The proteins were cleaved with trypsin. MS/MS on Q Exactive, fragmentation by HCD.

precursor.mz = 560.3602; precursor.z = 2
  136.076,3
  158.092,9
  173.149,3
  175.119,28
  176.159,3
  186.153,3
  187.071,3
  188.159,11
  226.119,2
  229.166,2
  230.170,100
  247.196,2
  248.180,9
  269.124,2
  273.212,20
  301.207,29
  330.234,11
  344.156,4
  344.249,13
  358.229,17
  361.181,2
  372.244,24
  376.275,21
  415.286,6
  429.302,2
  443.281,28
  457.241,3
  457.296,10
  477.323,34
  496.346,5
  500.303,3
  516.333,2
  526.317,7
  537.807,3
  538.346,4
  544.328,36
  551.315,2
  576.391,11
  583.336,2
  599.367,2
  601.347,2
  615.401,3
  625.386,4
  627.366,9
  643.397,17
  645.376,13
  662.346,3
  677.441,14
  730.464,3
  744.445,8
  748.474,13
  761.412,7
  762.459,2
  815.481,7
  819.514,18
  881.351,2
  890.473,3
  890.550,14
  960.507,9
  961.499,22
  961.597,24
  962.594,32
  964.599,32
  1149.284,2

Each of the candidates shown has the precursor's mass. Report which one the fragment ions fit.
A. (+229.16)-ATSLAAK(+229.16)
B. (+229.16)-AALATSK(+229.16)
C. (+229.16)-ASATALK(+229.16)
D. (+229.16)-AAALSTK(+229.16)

Choose D, (+229.16)-AAALSTK(+229.16). Matched b and y ion counts: 4 for A, 6 for B, 4 for C and 10 for D.

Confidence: fairly confident
Matched peaks: 230.170 cleaved tag, 273.212 a1, 301.207 b1, 344.249 a2, 372.244 b2, 376.275 y1, 415.286 a3, 443.281 b3, 477.323 y2, 615.401 a5, 625.386 b5-H2O, 643.397 b5, 677.441 y4, 730.464 y5-H2O, 744.445 b6, 748.474 y5, 819.514 y6